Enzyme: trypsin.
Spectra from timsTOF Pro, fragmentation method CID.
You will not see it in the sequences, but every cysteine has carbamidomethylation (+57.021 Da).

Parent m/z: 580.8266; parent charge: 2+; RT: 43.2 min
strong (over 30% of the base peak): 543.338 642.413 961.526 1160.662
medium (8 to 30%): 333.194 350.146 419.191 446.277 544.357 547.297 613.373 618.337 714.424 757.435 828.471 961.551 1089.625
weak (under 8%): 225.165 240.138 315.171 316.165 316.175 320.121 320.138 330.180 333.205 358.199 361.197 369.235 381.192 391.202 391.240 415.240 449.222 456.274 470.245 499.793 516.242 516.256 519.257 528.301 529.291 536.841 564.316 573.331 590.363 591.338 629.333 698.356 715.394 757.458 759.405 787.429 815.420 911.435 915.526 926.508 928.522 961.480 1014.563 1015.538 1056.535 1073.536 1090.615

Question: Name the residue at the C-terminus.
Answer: K (lysine).

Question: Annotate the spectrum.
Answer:
240.138	b3-17
316.165	y2-17
333.194	y2
358.199	b7(2+)
446.277	y3
519.257	b5
543.338	y4
618.337	b6
642.413	y5
698.356	b7-17
715.394	b7
757.435	y6
828.471	b8
961.526	y8
1014.563	b9
1089.625	y9
1160.662	precursor

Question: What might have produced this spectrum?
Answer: {"AKGFDVPLWK": 0.99}